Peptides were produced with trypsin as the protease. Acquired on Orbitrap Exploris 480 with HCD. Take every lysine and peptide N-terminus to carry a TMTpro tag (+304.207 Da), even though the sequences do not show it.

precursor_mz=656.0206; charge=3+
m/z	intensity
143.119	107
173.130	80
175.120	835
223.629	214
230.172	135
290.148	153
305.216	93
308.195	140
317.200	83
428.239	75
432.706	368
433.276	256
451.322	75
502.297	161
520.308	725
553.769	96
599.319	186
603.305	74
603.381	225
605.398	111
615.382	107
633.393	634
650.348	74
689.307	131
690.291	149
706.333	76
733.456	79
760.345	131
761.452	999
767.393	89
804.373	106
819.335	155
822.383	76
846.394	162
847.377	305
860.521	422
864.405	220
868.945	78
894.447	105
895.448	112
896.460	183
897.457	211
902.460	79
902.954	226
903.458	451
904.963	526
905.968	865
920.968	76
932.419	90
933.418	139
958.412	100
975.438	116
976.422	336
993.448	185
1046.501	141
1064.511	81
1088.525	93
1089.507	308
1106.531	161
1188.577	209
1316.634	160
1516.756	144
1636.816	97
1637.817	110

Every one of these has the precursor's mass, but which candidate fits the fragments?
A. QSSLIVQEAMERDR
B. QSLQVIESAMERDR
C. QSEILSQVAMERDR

B
b and y ions matched in the spectrum: 8 for A, 16 for B and 8 for C.

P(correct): 99%
Annotation: 175.12 -> y1, 223.63 -> y3++, 290.15 -> y2, 305.22 -> tag ion, 428.24 -> y3-H2O, 432.71 -> y7++, 433.28 -> b1, 502.30 -> b2-H2O, 520.31 -> b2, 553.77 -> y9++, 603.31 -> y10++, 605.40 -> a3, 615.38 -> b3-H2O, 633.39 -> b3, 650.35 -> p-NH3+++, 689.31 -> y5-NH3, 706.33 -> y5, 733.46 -> a4, 760.35 -> y6-NH3, 761.45 -> b4, 767.39 -> y13++, 846.39 -> y7-H2O, 847.38 -> y7-NH3, 860.52 -> b5, 864.41 -> y7, 975.44 -> y8-H2O, 976.42 -> y8-NH3, 993.45 -> y8, 1088.53 -> y9-H2O, 1089.51 -> y9-NH3, 1106.53 -> y9, 1188.58 -> y10-NH3, 1316.63 -> y11-NH3, 1516.76 -> y13-NH3